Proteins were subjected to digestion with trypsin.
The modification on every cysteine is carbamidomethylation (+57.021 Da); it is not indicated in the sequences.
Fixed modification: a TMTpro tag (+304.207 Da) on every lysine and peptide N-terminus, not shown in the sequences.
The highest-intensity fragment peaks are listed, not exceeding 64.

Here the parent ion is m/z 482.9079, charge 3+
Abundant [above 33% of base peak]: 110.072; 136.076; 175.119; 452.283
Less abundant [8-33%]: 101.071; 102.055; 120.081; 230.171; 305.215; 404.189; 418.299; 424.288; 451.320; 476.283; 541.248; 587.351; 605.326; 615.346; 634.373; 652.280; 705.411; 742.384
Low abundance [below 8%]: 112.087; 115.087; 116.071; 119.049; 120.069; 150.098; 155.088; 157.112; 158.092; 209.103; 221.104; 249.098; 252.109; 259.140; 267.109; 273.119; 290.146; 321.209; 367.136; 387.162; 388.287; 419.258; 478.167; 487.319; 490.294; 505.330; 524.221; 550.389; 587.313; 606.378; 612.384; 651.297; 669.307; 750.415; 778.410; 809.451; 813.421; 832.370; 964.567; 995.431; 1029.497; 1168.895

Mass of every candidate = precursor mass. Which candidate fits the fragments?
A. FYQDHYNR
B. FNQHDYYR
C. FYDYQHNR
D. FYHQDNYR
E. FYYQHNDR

E, namely FYYQHNDR. b and y ions matched to peaks: 5 for A, 3 for B, 5 for C, 5 for D and 10 for E.

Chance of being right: 99%
Fragment matches: y1 (175.119), y2 (290.146), y3 (404.189), y4 (541.248), y5 (669.307), y6 (832.370), y7 (995.431), b1 (452.283), b2 (615.346), b3 (778.410), y1-NH3 (158.092), y2-NH3 (273.119), y3-NH3 (387.162), y4-NH3 (524.221), y5-H2O (651.297), y5-NH3 (652.280), a1 (424.288), a2 (587.351), a3 (750.415), HN internal (252.109), HND internal (367.136), imm. Q (101.071), imm. H (110.072), imm. R-NH3 (112.087), imm. F (120.081), imm. Y (136.076), whole tag (305.215)